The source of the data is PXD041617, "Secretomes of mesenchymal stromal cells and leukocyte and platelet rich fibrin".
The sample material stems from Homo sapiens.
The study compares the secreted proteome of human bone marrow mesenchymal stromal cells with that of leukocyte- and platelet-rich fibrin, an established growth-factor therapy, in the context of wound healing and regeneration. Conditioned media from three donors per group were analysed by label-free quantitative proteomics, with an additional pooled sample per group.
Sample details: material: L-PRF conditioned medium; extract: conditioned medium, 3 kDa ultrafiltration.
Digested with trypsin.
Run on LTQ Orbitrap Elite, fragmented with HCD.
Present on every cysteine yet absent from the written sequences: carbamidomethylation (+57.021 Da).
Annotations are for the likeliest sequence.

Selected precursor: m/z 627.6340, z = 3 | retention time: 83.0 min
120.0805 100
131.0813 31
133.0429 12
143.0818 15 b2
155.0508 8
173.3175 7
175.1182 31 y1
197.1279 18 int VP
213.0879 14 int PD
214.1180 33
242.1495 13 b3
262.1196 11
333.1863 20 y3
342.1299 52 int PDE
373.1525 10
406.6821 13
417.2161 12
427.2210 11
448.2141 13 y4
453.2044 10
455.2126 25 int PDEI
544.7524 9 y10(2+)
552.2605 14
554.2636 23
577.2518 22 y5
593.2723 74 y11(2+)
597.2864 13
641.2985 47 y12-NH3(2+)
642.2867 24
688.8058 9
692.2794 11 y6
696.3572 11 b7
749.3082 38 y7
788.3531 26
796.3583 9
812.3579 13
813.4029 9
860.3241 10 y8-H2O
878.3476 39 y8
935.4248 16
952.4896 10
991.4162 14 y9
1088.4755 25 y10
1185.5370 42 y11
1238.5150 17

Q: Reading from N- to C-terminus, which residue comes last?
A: The residue is arginine (R).

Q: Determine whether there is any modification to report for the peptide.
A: None.

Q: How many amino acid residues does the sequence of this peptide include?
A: 18 residues.

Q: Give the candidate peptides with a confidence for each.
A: AAVPDEIPPLEGDEDASR
Assignment confidence: 0.99
Other possibilities: none

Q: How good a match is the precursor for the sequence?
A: Calculated m/z: 627.6339; error: +0.1 ppm.

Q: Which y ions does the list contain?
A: y1, y3, y4, y5, y6, y7, y8, y9, y10 and y11.

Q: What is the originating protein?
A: Heat shock protein HSP 90-beta (HSP90AB1, P08238), residues 702 to 719.

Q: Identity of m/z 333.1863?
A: m/z 333.1863 = y3; the last 3 residues (ASR), charge 1+.